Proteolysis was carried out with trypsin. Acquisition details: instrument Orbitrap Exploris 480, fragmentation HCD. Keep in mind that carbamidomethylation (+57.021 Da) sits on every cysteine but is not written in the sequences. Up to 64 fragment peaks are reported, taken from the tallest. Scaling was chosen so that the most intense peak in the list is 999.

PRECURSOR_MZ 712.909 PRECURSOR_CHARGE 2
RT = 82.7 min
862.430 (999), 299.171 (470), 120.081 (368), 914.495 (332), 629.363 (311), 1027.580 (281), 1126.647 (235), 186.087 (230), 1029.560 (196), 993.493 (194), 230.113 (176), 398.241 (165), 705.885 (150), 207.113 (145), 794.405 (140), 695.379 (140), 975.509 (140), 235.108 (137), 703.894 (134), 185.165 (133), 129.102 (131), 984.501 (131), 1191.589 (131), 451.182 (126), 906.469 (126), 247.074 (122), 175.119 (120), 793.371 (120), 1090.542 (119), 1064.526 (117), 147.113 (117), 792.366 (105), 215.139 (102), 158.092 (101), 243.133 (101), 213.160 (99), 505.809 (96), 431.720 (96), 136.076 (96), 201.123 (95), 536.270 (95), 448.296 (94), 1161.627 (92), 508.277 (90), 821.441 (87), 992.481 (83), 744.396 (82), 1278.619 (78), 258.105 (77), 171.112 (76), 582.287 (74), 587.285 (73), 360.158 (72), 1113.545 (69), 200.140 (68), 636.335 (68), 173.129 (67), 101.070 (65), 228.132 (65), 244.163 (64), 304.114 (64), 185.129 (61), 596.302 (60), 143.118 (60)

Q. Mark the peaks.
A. y1 +K 147.11, y6 629.36, y7 +D 744.40, y9 +GL 914.50, y10 +L 1027.58, y11 +V 1126.65, b2 +NA 186.09, b3 +I 299.17, b4 +V 398.24, y1-H2O 129.10, a2 158.09

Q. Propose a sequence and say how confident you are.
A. {"NAIVLGLDPSIANK": 0.99}
Apparently also in the isolation window: FSTDLPEFAAAEK/2 at m/z 713.35, with b2 235.11, b4 451.18, y6 636.34, y8 862.43, y9 975.51, y10 1090.54, y11 1191.59, y12 1278.62